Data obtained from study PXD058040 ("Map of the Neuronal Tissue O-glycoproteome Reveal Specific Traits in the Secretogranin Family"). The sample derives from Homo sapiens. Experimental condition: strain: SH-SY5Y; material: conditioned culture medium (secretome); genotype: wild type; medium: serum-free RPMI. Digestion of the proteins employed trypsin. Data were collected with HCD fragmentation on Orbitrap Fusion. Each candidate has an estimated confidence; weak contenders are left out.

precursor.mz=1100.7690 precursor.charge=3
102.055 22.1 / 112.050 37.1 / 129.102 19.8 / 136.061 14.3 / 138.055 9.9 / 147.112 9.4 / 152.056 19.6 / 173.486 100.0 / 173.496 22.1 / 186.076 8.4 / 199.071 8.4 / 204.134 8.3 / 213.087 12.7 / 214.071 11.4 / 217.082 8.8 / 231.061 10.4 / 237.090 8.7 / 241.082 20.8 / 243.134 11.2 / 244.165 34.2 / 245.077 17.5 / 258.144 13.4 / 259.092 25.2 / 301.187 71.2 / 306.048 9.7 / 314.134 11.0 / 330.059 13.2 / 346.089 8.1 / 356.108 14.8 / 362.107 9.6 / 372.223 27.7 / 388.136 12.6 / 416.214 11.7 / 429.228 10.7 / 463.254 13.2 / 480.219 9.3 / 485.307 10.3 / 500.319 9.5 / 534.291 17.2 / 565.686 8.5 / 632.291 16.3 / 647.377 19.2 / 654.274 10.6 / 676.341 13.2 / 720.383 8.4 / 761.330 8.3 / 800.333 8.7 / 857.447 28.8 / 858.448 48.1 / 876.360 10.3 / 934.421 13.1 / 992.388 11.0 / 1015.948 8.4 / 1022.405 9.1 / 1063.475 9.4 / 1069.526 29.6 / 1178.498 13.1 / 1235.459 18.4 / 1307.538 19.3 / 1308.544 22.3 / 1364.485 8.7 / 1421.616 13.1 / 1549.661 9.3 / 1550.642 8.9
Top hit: DLGH[Carbamidomethyl]PVEEEDELESGDQEDEDDESEDPGK, low, 40%; [Carbamidomethyl]-DLGHPVEEEDELESGDQEDEDDESEDPGK, very low, 15%; D[Carbamidomethyl]LGHPVEEEDELESGDQEDEDDESEDPGK, very low, 5%
Too few site-determining ions to place the modification firmly.
Interpreted peaks under the best match:
* 102.055 = Imm-E
* 129.102 = y_1-H2O
* 147.112 = y_1
* 204.134 = y_2
* 258.144 = a_3
* 301.187 = y_3
* 388.136 = internal EEE
* 416.214 = y_4
* 480.219 = b_4
* 632.291 = y_6
* 654.274 = b_11 2+
* 676.341 = b_6
* 761.330 = y_7
* 876.360 = y_8
* 934.421 = b_8
* 1063.475 = b_9
* 1178.498 = b_10
* 1235.459 = y_11
* 1307.538 = b_11
* 1308.544 = b_11 iso1
* 1364.485 = y_12
* 1549.661 = b_13